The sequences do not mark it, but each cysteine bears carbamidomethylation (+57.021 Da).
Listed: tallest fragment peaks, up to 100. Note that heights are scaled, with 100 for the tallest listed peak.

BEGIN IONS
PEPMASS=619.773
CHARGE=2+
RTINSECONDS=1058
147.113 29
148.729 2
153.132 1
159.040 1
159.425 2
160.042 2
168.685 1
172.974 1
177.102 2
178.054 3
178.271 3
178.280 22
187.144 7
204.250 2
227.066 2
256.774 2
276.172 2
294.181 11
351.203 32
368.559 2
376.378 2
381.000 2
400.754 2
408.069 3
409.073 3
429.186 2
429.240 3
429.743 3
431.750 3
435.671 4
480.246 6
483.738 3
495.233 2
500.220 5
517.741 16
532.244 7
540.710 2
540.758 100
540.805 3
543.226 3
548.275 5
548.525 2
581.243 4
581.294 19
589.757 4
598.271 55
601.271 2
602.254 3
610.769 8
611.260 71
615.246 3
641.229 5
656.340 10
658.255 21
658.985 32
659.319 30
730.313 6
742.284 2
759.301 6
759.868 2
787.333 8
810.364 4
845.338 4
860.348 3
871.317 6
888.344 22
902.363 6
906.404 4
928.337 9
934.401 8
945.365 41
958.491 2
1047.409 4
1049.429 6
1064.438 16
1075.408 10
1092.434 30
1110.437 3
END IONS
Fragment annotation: 147.113 = y1, 159.040 = b1, 276.172 = y2-H2O, 294.181 = y2, 351.203 = y3, 429.186 = b3, 435.671 = b7-H2O^2, 480.246 = y4, 483.738 = y8^2, 500.220 = int NRND, 532.244 = y9-NH3^2, 540.758 = y9^2, 543.226 = b4, 581.294 = y5, 610.769 = p-H2O^2, 611.260 = p-NH3^2, 641.229 = b5-NH3, 658.255 = b5, 759.301 = b6, 810.364 = y7, 860.348 = a7, 871.317 = b7-NH3, 888.344 = b7, 928.337 = b8-NH3, 945.365 = b8, 1064.438 = a9, 1075.408 = b9-NH3, 1092.434 = b9
Top candidate: [+43.0058]-DNRNDTEGFK
Probability: 90%
Mods: carbamylation on the N-terminus
Chemical formula: C49H75N17O21
Monoisotopic mass: 1237.5323 Da
Backbone bonds with an ion: 9 of 9
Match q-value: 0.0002
From protein: Breast cancer type 1 susceptibility protein (BRCA1, P38398)
Protein's organism: Homo sapiens
Observed mass: 1237.531 Da

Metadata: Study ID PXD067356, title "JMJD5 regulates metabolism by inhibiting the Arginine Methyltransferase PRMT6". The study's record names Homo sapiens and Mus musculus. Conditions of this sample: genotype: JMJD5 wild type. The proteins were cleaved with trypsin. Which instrument and fragmentation? Orbitrap Fusion Lumos and HCD.